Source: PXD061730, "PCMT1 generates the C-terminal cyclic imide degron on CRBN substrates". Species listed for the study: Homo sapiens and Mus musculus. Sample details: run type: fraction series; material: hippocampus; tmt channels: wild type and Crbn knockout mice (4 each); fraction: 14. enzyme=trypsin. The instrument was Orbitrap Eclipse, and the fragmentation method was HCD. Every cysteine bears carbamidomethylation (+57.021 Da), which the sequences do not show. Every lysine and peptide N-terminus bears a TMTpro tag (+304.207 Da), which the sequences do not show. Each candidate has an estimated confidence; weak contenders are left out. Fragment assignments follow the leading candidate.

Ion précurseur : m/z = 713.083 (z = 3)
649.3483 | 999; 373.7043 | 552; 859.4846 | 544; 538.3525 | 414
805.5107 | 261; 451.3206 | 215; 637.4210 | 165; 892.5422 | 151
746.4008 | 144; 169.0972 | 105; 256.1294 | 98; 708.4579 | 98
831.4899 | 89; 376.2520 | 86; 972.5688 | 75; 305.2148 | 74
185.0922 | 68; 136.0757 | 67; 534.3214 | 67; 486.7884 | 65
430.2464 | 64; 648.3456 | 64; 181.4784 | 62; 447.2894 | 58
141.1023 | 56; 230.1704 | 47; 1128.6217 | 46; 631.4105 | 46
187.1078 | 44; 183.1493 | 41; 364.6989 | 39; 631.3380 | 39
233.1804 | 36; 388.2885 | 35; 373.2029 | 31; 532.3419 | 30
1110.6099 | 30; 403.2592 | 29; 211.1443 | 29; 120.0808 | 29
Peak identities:
mz,ion
141.10,PA-CO internal
169.10,PA internal
183.15,PL-CO internal
185.09,SP internal
187.11,SV internal
211.14,PL internal
256.13,SPA internal
305.21,tag ion
376.25,b1
403.26,y5++
447.29,b2
451.32,y1
534.32,b3
538.35,y2
631.34,b4-H2O
637.42,y3
649.35,b4
708.46,y4
746.40,b5
805.51,y5
831.49,a6
859.48,b6
892.54,y6
972.57,b7
1128.62,b9-H2O
Rank 1: AASDPLLSSVSPAVSK
Match confidence: 99%
Next best: nothing close
Modifications: only the fixed ones | Molecular formula: C82[13C]14H163N19[15N]4O30 | Theoretical neutral mass: 2136.2287 Da | Bonds covered: 13 of 15